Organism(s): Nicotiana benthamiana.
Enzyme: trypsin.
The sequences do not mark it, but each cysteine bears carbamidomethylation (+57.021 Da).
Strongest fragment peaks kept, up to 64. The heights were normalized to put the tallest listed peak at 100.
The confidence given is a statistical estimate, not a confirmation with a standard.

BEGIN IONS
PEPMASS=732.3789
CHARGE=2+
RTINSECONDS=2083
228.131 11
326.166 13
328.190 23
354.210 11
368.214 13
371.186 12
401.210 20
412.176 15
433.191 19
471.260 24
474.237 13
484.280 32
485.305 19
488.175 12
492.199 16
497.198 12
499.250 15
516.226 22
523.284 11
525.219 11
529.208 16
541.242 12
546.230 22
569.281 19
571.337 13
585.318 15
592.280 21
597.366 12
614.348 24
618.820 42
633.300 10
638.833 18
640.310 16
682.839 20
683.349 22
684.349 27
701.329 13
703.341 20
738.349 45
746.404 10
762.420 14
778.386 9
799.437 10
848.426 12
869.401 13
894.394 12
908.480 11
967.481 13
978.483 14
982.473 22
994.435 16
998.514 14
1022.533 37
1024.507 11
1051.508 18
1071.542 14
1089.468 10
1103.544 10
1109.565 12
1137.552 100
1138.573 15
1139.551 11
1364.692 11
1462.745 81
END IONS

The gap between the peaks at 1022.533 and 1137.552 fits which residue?
It works out to 115.019, which fits asparagine (N) with deamidation (residue mass 115.027).

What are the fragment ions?
y4 485.305 | y5 +E 614.348 | y7 +FF 908.480 | y9 +GG 1022.533 | y10 +N[Deamidated] 1137.552 | y10++ 569.281 | y11++ +V 618.820 | y13 +AG 1364.692 | y13++ 682.839 | b3 +VAG 228.131 | b6 +VN[Deamidated]G 499.250 | b8 +GF 703.341 | y3-H2O 354.210

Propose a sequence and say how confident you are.
  VAGVN[Deamidated]GGFFELQPK (confidence 99%)

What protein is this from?
Phenylalanine ammonia-lyase (TPA1, P25872, Nicotiana tabacum), residues 239 to 252 (shared; other genes: 2).

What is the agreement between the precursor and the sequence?
We calculate m/z 732.3801, so the error is -1.6 ppm.

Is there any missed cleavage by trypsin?
None were missed.